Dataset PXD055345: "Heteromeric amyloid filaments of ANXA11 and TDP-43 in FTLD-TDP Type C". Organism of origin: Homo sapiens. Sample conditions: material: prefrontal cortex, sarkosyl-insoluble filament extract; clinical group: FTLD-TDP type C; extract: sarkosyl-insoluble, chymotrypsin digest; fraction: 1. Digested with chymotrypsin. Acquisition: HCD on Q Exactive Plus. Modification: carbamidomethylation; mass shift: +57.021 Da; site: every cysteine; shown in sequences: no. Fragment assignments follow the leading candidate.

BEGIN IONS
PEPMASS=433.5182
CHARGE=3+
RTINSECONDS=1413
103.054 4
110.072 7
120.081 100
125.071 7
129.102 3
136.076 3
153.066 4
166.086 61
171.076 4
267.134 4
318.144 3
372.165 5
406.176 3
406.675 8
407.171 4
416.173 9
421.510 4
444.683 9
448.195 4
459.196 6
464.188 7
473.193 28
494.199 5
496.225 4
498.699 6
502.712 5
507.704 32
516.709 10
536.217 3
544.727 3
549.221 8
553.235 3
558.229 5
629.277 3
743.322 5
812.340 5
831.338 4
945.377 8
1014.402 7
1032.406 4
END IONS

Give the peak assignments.
166.086: y1, 267.134: y2, 496.225: b4, 831.338: b7, 416.173: b7^2+, 444.683: b8^2+, 945.377: b9, 473.193: b9^2+, 1032.406: b10, 516.709: b10^2+, 407.171: b7-H2O^2+, 464.188: b9-H2O^2+, 1014.402: b10-H2O, 507.704: b10-H2O^2+, 558.229: b11-H2O^2+, 110.072: Imm-H, 120.081: Imm-F, 136.076: Imm-Y

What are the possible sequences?
* SDHRYGDGGSTF (prob. 99%)

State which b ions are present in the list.
b4, b7, b8, b9 and b10.